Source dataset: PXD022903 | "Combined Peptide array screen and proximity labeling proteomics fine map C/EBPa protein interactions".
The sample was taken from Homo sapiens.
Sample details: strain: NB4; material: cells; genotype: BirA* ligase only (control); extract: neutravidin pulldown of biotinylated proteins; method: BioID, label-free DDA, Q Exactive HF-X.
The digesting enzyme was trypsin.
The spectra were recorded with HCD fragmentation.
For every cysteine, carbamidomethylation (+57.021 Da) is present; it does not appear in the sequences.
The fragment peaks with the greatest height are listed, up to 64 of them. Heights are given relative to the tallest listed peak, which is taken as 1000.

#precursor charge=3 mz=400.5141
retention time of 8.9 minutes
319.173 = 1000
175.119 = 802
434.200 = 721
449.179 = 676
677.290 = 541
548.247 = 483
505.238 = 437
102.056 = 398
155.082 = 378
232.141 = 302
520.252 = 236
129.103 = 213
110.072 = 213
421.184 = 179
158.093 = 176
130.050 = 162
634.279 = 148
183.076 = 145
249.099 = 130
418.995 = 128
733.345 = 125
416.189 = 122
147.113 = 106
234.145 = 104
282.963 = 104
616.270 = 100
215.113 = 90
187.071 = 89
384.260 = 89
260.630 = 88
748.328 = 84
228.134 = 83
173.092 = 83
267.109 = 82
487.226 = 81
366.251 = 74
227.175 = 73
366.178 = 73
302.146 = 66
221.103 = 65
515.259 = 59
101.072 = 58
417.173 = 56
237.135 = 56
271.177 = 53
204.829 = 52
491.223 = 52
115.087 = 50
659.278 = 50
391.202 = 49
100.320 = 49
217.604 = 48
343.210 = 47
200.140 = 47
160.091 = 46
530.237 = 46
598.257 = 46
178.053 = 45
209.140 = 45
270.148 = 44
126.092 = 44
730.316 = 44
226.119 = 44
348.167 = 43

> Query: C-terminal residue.
R (arginine).

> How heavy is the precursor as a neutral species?
1198.520 Da, which is the difference m/z − 1.00728 multiplied by 3.

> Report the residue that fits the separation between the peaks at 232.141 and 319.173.
A gap of 87.032 fits serine (S), residue mass 87.032.

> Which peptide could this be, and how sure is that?
1. EAEHVEADSGR	0.99

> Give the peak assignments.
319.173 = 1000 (y3)
175.119 = 802 (y1)
434.200 = 721 (y4)
449.179 = 676 (b4-H2O)
677.290 = 541 (b6-H2O)
548.247 = 483 (b5-H2O)
505.238 = 437 (y5)
102.056 = 398 (a1)
155.082 = 378 (none)
232.141 = 302 (y2)
520.252 = 236 (none)
129.103 = 213 (none)
110.072 = 213 (imm. H)
421.184 = 179 (none)
158.093 = 176 (y1-NH3)
130.050 = 162 (none)
634.279 = 148 (y6)
183.076 = 145 (b2-H2O)
249.099 = 130 (internal EH-H2O)
418.995 = 128 (none)
733.345 = 125 (y7)
416.189 = 122 (y4-H2O)
147.113 = 106 (none)
234.145 = 104 (none)
282.963 = 104 (none)
616.270 = 100 (y6-H2O)
215.113 = 90 (y2-NH3)
187.071 = 89 (internal AD)
384.260 = 89 (none)
260.630 = 88 (none)
748.328 = 84 (b7-H2O)
228.134 = 83 (none)
173.092 = 83 (a2)
267.109 = 82 (internal EH)
487.226 = 81 (y5-H2O)
366.251 = 74 (none)
227.175 = 73 (none)
366.178 = 73 (internal EHV)
302.146 = 66 (y3-NH3)
221.103 = 65 (none)
515.259 = 59 (none)
101.072 = 58 (none)
417.173 = 56 (y4-NH3)
237.135 = 56 (internal HV)
271.177 = 53 (none)
204.829 = 52 (none)
491.223 = 52 (y9-H2O^2)
115.087 = 50 (none)
659.278 = 50 (none)
391.202 = 49 (none)
100.320 = 49 (none)
217.604 = 48 (y4^2)
343.210 = 47 (none)
200.140 = 47 (none)
160.091 = 46 (y3^2)
530.237 = 46 (none)
598.257 = 46 (none)
178.053 = 45 (none)
209.140 = 45 (internal HV-CO)
270.148 = 44 (none)
126.092 = 44 (none)
730.316 = 44 (none)
226.119 = 44 (none)
348.167 = 43 (internal EHV-H2O)

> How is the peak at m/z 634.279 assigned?
At m/z 634.279: y6, corresponding to the last 6 residues (EADSGR), charge 1+.

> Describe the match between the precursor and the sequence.
From the calculated m/z, 400.5144, an error of -0.8 ppm follows.

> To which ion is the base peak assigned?
The annotation at m/z 319.173 is y3, which stands for the last 3 residues (SGR), charge 1+.